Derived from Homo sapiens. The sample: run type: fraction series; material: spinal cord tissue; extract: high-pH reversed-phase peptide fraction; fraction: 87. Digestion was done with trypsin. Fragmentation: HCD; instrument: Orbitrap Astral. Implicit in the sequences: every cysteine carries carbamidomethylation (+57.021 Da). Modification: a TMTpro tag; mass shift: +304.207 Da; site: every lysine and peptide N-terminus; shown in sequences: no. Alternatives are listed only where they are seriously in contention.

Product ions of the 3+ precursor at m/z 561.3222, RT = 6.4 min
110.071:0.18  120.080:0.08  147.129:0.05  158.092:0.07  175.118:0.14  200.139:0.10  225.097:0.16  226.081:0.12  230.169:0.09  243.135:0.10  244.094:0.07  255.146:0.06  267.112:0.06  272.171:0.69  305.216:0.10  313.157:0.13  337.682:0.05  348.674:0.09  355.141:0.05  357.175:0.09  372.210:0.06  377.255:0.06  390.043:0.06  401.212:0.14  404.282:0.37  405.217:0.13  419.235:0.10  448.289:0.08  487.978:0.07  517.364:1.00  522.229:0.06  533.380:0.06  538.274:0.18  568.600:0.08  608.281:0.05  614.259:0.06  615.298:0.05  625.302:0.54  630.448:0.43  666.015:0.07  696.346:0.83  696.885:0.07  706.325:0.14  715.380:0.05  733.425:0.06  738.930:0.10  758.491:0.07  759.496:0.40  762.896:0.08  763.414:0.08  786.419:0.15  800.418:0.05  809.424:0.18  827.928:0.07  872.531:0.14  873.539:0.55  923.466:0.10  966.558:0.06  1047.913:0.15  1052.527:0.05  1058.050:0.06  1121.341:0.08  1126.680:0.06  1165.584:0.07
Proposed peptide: VILENIASHEPR (confidence 0.99)
Mass error: -2.1 ppm
Share of listed intensity explained: 72%
Cleavages seen: 11 of 11
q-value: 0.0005
Protein's organism: Homo sapiens
Neutral mass: 1680.945 Da
Fragment assignments: 175.118: y1 | 272.171: y2 | 401.212: y3 | 538.274: y4 | 625.302: y5 | 313.157: y5++ | 696.346: y6 | 348.674: y6++ | 809.424: y7 | 405.217: y7++ | 923.466: y8 | 1165.584: y10 | 404.282: b1 | 517.364: b2 | 630.448: b3 | 759.496: b4 | 873.539: b5 | 158.092: y1-NH3 | 255.146: y2-NH3 | 608.281: y5-NH3 | 1126.680: b8-H2O | 696.885: b10-H2O++ | 225.097: int SH | 226.081: int EN-H2O | 243.135: int LE | 244.094: int EN | 357.175: int LEN | 110.071: imm H | 305.216: cleaved tag